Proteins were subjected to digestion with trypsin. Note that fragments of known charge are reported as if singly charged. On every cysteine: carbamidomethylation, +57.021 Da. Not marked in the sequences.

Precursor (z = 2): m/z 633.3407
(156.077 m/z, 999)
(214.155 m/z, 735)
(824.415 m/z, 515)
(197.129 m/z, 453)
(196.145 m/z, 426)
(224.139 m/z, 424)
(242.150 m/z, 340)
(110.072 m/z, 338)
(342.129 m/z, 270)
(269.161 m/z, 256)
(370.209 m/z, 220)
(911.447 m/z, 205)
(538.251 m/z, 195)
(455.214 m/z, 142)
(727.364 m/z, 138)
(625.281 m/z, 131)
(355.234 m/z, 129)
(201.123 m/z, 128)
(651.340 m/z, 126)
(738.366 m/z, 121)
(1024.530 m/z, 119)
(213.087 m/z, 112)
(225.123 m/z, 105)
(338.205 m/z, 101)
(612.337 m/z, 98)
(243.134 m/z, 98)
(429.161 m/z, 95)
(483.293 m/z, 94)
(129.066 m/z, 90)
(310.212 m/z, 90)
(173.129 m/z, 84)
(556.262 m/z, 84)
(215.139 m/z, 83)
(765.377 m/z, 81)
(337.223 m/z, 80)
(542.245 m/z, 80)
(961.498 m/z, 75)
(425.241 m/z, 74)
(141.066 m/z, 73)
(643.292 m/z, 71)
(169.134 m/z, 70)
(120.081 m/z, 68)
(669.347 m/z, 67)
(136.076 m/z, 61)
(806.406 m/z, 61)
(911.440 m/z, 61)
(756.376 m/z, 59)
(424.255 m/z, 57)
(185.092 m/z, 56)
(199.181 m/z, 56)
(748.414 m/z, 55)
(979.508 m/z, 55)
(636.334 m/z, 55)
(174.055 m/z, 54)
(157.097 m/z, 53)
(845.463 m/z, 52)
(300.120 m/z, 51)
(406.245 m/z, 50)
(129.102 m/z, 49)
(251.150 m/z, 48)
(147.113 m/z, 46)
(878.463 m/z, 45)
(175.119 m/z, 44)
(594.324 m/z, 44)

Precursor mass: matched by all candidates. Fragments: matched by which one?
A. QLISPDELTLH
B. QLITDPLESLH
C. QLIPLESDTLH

Chosen: A (QLISPDELTLH).

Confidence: 99%
Interpreted peaks: y1 = 156.077; a2 = 214.155; y7 = 824.415; internal-LT-18 = 197.129; b2-18 = 224.139; b2 = 242.150; Imm-H = 110.072; internal-PDE = 342.129; y2 = 269.161; y3 = 370.209; y8 = 911.447; internal-PDEL = 455.214; y6 = 727.364; b3 = 355.234; internal-IS = 201.123; y9 = 1024.530; internal-PD = 213.087; b2-17 = 225.123; b3-17 = 338.205; y5 = 612.337; internal-EL = 243.134; internal-SPDE = 429.161; y4 = 483.293; internal-IS-28 = 173.129; internal-PDELT = 556.262; internal-LT = 215.139; b7-18 = 765.377; b3-18 = 337.223; b4-17 = 425.241; internal-PDELTL = 669.347; y7-18 = 806.406; b4-18 = 424.255; internal-SP = 185.092; b9-18 = 979.508; b6-18 = 636.334; internal-SP-28 = 157.097; internal-SPD = 300.120; y2-18 = 251.150; b8-18 = 878.463; y5-18 = 594.324